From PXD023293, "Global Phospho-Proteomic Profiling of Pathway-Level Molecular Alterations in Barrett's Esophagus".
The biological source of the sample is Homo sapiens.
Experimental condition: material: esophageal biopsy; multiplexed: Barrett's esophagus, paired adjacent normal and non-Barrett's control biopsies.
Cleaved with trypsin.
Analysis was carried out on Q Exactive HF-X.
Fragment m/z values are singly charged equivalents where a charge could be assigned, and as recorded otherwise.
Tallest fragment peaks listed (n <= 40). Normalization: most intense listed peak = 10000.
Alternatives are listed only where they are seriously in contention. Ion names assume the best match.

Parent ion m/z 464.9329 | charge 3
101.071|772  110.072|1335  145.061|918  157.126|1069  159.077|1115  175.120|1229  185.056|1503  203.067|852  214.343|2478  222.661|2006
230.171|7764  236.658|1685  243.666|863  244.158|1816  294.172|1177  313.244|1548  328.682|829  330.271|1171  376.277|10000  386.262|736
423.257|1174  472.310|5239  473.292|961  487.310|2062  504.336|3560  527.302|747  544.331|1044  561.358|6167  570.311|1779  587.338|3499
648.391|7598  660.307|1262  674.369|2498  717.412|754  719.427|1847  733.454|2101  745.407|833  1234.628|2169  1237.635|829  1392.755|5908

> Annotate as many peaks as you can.
- 101.071: Imm-Q
- 145.061: int SG
- 159.077: int SA
- 185.056: int DS-H2O
- 203.067: int DS
- 230.171: tag ion
- 236.658: b2 2+
- 244.158: y2-NH3 2+
- 294.172: b3 2+
- 328.682: b4-H2O 2+
- 376.277: y1
- 472.310: b2
- 473.292: int K(tmt)D
- 487.310: y2-NH3
- 504.336: y2
- 544.331: y3-NH3
- 561.358: y3
- 570.311: b3-NH3
- 587.338: b3
- 648.391: y4
- 674.369: b4
- 717.412: a5
- 719.427: y5
- 745.407: b5

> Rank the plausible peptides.
NK(tmt)DSASGQK(tmt) (high)

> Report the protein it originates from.
E3 ubiquitin-protein ligase RBBP6 (RBBP6, Q7Z6E9), residues 1504 to 1512.

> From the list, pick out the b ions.
b2, b3, b4 and b5.

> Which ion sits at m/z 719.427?
The ion y5 gives the peak at m/z 719.427; it corresponds to the last 5 residues (ASGQK), charge 1+.

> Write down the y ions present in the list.
y1, y2, y3, y4 and y5.